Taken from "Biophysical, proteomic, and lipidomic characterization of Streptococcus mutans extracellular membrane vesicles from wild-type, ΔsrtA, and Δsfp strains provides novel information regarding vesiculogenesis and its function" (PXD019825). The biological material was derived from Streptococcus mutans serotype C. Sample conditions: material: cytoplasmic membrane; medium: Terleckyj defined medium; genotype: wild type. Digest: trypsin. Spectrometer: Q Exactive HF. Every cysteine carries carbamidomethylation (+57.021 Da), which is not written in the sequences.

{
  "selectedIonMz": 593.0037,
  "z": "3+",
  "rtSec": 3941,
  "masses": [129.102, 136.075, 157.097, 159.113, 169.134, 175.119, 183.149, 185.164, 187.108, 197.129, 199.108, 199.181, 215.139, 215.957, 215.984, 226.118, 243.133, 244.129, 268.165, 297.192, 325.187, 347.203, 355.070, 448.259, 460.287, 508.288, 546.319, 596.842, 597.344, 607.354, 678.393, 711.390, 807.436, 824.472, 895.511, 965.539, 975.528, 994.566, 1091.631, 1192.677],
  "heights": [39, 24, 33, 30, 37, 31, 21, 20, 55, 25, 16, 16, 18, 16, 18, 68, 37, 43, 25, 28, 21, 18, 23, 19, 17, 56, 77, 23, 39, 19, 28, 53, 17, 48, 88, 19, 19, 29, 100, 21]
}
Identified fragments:
129.102 a2
157.097 b2
159.113 int(SV-CO)
169.134 int(PV-CO)
175.119 y1
187.108 int(SV)
197.129 int(PV)
199.108 int(TP)
215.139 int(LT)
226.118 b3-H2O
243.133 int(IE)
244.129 b3
268.165 int(PVA)
325.187 b4-H2O
347.203 y3
448.259 y8++
460.287 y4
546.319 y10++
596.842 y11++
597.344 y5
711.390 y6
824.472 y7
895.511 y8
1091.631 y10
1192.677 y11
Candidates:
- VGSVIETPVALNHLTAR (firm, 99%)
Calculated mass: 1775.9894 Da
Mass error: -0.1 ppm
Matched intensity: 73%
Backbone bonds with an ion: 11 of 16
Neutral mass: 1775.989 Da
Order not shown by the fragments: V1-G2, V4-E6, P8-V9, T15-A16